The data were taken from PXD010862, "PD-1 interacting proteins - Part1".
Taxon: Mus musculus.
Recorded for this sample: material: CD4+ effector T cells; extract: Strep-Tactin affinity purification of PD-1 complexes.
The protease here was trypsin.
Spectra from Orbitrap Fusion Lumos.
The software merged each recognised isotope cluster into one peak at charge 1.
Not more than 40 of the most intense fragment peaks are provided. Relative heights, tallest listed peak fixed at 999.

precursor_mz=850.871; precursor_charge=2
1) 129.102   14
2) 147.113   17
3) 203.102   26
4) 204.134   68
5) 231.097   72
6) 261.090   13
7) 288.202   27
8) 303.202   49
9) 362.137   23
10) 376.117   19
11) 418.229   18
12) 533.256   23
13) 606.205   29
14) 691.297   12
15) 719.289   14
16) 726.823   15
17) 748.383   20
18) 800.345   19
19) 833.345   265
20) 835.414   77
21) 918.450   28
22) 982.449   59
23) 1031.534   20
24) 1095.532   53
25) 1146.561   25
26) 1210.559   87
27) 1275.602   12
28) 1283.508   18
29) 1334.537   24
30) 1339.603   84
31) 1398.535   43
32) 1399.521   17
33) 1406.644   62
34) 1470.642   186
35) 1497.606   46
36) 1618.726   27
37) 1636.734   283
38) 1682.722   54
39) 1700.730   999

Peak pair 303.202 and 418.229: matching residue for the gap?
The difference is 115.027, which corresponds to aspartate (D), residue mass 115.027.

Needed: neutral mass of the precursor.
That works out to 1699.727 Da: (m/z − 1.00728) × 2.

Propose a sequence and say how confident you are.
TEMEDLM[Oxidation]SSKDDVGK
How sure: 0.99

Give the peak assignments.
129.102 y1-H2O, 147.113 y1, 203.102 a2, 204.134 y2, 231.097 b2, 303.202 y3, 362.137 b3, 376.117 internal MED, 418.229 y4, 533.256 y5, 606.205 b5, 691.297 a6, 719.289 b6, 726.823 y13-H2O++, 748.383 y7, 800.345 y14++, 835.414 y8, 918.450 y9-CH4SO, 982.449 y9, 1031.534 y10-CH4SO, 1095.532 y10, 1146.561 y11-CH4SO, 1210.559 y11, 1275.602 y12-CH4SO, 1283.508 b11, 1334.537 b12-CH4SO, 1339.603 y12, 1398.535 b12, 1406.644 y13-CH4SO, 1470.642 y13, 1497.606 b13, 1700.730 precursor

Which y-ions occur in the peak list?
y1, y2, y3, y4, y5, y7, y8, y9, y10, y11, y12, y13 and y14.

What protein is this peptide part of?
Myosin-9 (Myh9, Q8VDD5), residues 1504 to 1518.

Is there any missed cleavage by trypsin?
Uncut after K10; total 1.